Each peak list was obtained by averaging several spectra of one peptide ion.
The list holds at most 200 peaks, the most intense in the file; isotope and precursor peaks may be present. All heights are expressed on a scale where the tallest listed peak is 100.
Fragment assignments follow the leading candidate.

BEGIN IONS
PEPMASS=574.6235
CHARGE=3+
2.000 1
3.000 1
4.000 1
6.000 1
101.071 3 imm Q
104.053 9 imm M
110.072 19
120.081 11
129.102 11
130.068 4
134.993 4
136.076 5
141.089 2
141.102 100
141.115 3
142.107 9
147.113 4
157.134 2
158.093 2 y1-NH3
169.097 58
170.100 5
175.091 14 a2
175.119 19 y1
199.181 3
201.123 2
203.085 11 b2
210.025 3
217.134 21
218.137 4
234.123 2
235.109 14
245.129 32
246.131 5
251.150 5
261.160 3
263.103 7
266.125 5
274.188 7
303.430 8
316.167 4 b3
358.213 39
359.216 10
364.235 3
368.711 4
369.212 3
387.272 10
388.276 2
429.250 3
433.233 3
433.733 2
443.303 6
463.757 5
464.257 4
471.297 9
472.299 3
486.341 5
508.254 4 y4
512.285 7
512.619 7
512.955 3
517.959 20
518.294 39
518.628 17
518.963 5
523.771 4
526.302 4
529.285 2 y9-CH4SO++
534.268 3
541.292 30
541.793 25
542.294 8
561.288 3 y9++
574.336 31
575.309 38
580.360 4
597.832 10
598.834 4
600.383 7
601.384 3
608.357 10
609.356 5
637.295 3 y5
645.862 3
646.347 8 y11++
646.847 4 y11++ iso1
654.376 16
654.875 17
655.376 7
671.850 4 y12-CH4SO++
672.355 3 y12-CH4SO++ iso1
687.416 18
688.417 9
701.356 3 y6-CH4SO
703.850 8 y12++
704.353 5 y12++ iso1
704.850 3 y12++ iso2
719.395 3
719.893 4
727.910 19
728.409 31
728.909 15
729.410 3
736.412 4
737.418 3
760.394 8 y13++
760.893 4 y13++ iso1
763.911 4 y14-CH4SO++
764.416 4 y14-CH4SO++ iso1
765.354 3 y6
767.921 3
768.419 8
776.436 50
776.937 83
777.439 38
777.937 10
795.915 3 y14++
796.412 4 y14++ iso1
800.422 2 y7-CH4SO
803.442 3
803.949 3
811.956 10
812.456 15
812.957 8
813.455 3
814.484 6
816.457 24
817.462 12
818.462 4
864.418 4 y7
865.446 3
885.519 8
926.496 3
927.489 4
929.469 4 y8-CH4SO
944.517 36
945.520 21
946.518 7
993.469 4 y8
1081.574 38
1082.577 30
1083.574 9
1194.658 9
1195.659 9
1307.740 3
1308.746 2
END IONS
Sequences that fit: {"MAIDGLKEVQESVM[Oxidation]R": "90%"}
Formula: C71H124N20O25S2
Monoisotopic mass: 1720.8488 Da
Share of listed intensity explained: 10%
Bonds covered: 11 of 14
Residues the ladder does not order: G5-L6, S12-M14

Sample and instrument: The analysed material came from Escherichia coli. Precursors were fragmented using HCD.